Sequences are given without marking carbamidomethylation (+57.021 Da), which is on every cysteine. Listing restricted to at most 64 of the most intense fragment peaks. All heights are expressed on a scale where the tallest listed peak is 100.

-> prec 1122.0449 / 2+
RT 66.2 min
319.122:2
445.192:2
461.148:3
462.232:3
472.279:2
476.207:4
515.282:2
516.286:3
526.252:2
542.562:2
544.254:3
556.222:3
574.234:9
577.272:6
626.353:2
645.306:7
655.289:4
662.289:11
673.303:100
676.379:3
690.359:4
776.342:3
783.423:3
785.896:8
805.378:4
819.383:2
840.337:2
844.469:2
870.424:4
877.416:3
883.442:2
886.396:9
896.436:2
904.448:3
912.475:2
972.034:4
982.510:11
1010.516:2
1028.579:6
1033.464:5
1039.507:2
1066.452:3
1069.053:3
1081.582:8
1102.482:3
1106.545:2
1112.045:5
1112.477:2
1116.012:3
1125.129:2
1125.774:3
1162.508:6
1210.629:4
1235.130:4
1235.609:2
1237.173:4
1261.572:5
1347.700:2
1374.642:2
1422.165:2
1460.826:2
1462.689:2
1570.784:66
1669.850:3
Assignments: 476.207 [y4]; 886.396 [y8]; 1033.464 [y9 +F]; 1162.508 [y10 +E]; 1261.572 [y11 +V]; 1374.642 [y12 +L]; 1570.784 [y14 +PV]; 785.896 [y14^2]; 1669.850 [y15 +V]; 461.148 [b4]; 574.234 [b5 +L]; 673.303 [b6 +V]; 982.510 [b9 +PVL]; 1081.582 [b10 +V]; 1210.629 [b11 +E]; 883.442 [y16-NH3^2]; 556.222 [b5-H2O]; 655.289 [b6-H2O]; 645.306 [a6]; 445.192 [internal-SDEL]
Putative peptide: ESDELVPVLVEFPNQAEGDR
Conf.: highly likely
Alternative assignments: -
Modifications: none
Calculated monoisotopic mass: 2242.0754 Da
Mass error: -0.0 ppm
Intensity explained: 66%
Bonds covered: 9 of 19
Residues whose order the peaks leave open: E1-E4, P7-V8, P13-A16, E17-R20

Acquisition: Biological source: Arabidopsis thaliana. Recorded for this sample: extract: IgG bead affinity purification, in-gel tryptic digest. The protease used was trypsin. The instrument in this experiment was maXis.